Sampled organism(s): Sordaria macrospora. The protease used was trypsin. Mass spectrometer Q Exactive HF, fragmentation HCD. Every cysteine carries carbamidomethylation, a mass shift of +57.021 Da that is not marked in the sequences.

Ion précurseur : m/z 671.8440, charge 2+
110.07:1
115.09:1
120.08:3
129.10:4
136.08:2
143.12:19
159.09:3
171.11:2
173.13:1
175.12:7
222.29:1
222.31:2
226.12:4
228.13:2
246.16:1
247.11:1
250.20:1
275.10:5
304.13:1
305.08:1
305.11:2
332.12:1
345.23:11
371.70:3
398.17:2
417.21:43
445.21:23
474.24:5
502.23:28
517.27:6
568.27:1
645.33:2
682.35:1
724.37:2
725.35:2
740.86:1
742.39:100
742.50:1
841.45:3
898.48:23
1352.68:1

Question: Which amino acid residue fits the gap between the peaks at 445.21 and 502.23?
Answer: The step is 57.02; glycine (G) has residue mass 57.02 and matches it.

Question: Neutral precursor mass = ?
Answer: M = (m/z − 1.00728) × 2 = 1341.673 Da.

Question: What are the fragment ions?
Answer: {"y1 +R": 175.12, "y2 +A": 246.16, "y3 +V": 345.23, "y5 +GD": 517.27, "y6 +Q": 645.33, "y7 +P": 742.39, "y7²⁺": 371.70, "y8 +V": 841.45, "y9 +G": 898.48, "b2 +(-17.03)-QY": 275.10, "b4 +GI": 445.21, "b5 +G": 502.23, "y7-NH3": 725.35, "a2": 247.11, "a3": 304.13, "a4": 417.21, "a5": 474.24, "internal GI-CO": 143.12, "internal GI": 171.11, "internal PQ": 226.12, "internal GIG": 228.13, "internal PQGD": 398.17, "internal PQGDVA": 568.27, "imm Y": 136.08}

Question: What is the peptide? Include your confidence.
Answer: (-17.03)-QYGIGVPQGDVAR (confidence 99%)

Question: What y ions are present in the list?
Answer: y1, y2, y3, y5, y6, y7, y8 and y9.

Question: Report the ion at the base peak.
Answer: Identity of m/z 742.39: y7 - the last 7 residues (PQGDVAR), charge 1+.